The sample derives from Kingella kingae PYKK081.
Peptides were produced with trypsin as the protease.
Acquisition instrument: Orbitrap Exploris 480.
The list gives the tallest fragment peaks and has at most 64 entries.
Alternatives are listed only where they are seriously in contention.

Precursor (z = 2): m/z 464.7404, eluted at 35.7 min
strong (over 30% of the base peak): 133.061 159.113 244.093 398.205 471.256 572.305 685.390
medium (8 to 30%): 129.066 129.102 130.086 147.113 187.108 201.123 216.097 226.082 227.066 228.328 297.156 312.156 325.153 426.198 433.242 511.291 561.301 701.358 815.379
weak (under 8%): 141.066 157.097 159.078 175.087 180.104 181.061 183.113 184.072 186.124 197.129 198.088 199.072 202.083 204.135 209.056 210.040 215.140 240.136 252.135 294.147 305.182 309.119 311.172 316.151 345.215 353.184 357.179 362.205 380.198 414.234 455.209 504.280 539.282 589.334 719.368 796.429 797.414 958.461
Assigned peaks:
147.113	y_1 +K
187.108	b_2 +VS
398.205	b_4 +PN
129.102	y_1-18
130.086	y_1-17
380.198	b_4-18
159.113	a_2
Leading candidate: VSPNSPAEK 80%
Measured neutral mass: 927.466 Da
Further peaks fit a co-eluting peptide: SVEVGAEGTGAAGTGK, charge 3, m/z 464.23; its peaks: y_2 204.135, y_3 305.182, b_3 316.151, y_4 362.205, y_5 433.242, y_6 504.280, y_7 561.301, y_9 719.368